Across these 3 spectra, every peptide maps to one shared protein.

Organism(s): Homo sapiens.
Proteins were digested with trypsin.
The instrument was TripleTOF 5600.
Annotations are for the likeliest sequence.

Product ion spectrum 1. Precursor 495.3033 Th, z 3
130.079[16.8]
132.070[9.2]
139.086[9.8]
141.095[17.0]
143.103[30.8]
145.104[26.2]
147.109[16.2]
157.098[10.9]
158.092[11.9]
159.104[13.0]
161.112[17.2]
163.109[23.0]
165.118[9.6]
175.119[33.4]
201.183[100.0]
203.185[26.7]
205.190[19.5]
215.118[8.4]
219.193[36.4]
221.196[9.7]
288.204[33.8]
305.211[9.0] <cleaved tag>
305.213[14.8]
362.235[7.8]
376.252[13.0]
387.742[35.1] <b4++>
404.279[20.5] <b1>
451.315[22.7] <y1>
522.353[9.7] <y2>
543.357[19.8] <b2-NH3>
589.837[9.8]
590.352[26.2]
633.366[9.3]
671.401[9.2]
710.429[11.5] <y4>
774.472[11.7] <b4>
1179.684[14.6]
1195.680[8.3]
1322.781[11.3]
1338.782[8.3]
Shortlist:
#1 [+304.2054]-VRVDSTAK[+304.2054] [very strong, 98%]

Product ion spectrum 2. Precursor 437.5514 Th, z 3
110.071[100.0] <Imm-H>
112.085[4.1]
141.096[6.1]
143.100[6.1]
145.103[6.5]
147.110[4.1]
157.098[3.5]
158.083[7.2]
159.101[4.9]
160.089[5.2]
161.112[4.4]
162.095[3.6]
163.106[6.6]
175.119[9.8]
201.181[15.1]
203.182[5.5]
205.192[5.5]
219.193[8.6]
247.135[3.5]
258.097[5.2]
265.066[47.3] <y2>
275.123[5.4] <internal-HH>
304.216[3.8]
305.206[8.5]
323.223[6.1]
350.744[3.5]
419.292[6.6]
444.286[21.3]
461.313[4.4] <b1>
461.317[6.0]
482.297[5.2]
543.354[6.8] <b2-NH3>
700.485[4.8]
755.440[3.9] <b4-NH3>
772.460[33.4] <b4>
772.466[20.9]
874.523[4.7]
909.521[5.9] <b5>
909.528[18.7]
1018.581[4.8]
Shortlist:
#1 [+304.2054]-RVPDHHPC[+45.9877] [very strong, 98%]

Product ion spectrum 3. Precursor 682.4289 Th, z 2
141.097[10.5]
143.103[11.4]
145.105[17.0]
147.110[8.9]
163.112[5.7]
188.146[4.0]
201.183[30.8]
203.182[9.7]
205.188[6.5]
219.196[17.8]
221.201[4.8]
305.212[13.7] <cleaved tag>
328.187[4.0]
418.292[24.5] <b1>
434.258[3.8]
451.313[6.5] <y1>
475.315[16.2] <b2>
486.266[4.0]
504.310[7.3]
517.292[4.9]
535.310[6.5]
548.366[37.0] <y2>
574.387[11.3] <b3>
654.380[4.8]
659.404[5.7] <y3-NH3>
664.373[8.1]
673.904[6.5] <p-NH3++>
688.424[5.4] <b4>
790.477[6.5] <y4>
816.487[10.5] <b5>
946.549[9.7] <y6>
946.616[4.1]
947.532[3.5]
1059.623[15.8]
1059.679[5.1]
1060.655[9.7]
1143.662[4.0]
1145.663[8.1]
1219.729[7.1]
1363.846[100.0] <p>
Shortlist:
#1 [+304.2054]-IGVNQPK[+304.2054] [very strong, 99%]

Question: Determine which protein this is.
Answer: T-complex protein 1 subunit beta (CCT2, P78371).

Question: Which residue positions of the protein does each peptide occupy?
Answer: IGVNQPK (224-230), VRVDSTAK (256-263), RVPDHHPC (528-535).

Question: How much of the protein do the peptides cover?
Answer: Residues covered: 23; residues in the protein: 535; coverage: 4%.